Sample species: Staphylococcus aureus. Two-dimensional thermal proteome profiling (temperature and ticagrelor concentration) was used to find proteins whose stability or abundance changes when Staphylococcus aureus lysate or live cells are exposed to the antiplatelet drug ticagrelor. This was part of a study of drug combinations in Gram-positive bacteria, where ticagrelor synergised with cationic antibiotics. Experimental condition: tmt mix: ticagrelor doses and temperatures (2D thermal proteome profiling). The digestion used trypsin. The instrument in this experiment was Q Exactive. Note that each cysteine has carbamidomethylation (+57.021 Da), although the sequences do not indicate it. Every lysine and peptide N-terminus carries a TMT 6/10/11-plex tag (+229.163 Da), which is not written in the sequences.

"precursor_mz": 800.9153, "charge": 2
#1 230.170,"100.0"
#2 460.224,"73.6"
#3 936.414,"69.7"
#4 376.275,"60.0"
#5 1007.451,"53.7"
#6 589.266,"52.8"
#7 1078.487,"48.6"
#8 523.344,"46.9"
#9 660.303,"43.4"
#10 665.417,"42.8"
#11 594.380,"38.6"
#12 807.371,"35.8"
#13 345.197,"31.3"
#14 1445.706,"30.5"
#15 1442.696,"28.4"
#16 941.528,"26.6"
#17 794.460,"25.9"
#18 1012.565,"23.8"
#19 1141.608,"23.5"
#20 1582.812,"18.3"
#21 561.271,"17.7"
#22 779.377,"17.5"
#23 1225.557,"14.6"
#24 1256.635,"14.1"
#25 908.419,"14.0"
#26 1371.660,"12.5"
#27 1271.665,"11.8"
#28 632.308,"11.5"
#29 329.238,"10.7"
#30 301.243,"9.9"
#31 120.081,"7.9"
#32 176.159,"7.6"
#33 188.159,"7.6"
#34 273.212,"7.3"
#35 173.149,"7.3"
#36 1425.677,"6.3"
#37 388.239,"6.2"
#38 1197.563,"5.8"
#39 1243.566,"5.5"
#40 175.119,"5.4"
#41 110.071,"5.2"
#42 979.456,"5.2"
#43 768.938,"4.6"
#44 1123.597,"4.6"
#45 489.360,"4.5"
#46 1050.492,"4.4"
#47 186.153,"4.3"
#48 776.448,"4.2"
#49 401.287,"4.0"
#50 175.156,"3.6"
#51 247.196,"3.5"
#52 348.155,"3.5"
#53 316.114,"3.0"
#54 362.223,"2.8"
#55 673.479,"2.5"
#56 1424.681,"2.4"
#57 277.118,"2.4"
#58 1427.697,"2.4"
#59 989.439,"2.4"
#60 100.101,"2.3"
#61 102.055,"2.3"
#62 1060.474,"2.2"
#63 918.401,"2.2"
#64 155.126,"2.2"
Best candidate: DDEAFEAAFK [firm, 99%]
Theoretical neutral mass: 1599.8186 Da | Intensity explained: 81% | Bond coverage: 9 of 9 | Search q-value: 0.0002 | Source protein: Oligopeptidase F (SAV1000, A0A0H3JQU5) | Location: 27-36 | Residues the ladder does not order: none
What each peak is:
imm(E) 102.055
imm(F) 120.081
cleaved tag 230.170
FE internal 277.118
DEA internal 316.114
b1 345.197
EAF internal 348.155
y1 376.275
b2 460.224
y2 523.344
a3 561.271
b3 589.266
y3 594.380
a4 632.308
b4 660.303
y4 665.417
y5-18 776.448
a5 779.377
y5 794.460
b5 807.371
a6 908.419
b6-18 918.401
b6 936.414
y6 941.528
a7 979.456
b7-18 989.439
b7 1007.451
y7 1012.565
a8 1050.492
b8-18 1060.474
b8 1078.487
y8-18 1123.597
y8 1141.608
a9 1197.563
b9 1225.557
y9 1256.635